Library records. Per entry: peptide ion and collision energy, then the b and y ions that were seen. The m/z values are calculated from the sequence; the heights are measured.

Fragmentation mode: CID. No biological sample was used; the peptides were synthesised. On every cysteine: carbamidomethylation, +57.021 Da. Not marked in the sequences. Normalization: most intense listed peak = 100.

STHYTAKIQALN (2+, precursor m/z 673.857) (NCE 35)
m/z = 246.145; intensity = 2; ion = y2
m/z = 326.146; intensity = 3; ion = b3
m/z = 445.241; intensity = 2; ion = y4
m/z = 489.209; intensity = 6; ion = b4
m/z = 515.769; intensity = 3; ion = b9^2
m/z = 551.288; intensity = 11; ion = b10^2
m/z = 558.325; intensity = 1; ion = y5
m/z = 579.817; intensity = 18; ion = y10^2
m/z = 590.257; intensity = 9; ion = b5
m/z = 607.830; intensity = 100; ion = b11^2
m/z = 630.341; intensity = 3; ion = y11^2
m/z = 661.294; intensity = 7; ion = b6
m/z = 686.420; intensity = 5; ion = y6
m/z = 757.457; intensity = 7; ion = y7
m/z = 789.389; intensity = 3; ion = b7
m/z = 858.504; intensity = 11; ion = y8
m/z = 902.473; intensity = 4; ion = b8
m/z = 1021.568; intensity = 12; ion = y9
m/z = 1030.532; intensity = 6; ion = b9
m/z = 1101.569; intensity = 4; ion = b10
m/z = 1214.653; intensity = 6; ion = b11

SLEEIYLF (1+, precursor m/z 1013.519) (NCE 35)
m/z = 459.209; intensity = 6; ion = b4
m/z = 555.318; intensity = 2; ion = y4
m/z = 572.293; intensity = 18; ion = b5
m/z = 684.360; intensity = 1; ion = y5
m/z = 735.356; intensity = 51; ion = b6
m/z = 813.403; intensity = 2; ion = y6
m/z = 848.440; intensity = 100; ion = b7

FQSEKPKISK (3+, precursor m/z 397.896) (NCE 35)
m/z = 276.134; intensity = 15; ion = b2
m/z = 286.692; intensity = 2; ion = y5^2
m/z = 350.739; intensity = 4; ion = y6^2
m/z = 415.261; intensity = 2; ion = y7^2
m/z = 458.777; intensity = 100; ion = y8^2
m/z = 522.806; intensity = 7; ion = y9^2
m/z = 523.287; intensity = 6; ion = b9^2
m/z = 572.377; intensity = 4; ion = y5

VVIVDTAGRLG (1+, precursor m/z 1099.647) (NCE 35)
m/z = 402.246; intensity = 1; ion = y4
m/z = 411.297; intensity = 1; ion = b4
m/z = 473.283; intensity = 4; ion = y5
m/z = 526.324; intensity = 1; ion = b5
m/z = 574.331; intensity = 100; ion = y6
m/z = 627.371; intensity = 3; ion = b6
m/z = 689.358; intensity = 6; ion = y7
m/z = 698.408; intensity = 4; ion = b7
m/z = 755.430; intensity = 2; ion = b8
m/z = 788.426; intensity = 2; ion = y8
m/z = 901.510; intensity = 2; ion = y9
m/z = 911.531; intensity = 46; ion = b9
m/z = 1024.615; intensity = 15; ion = b10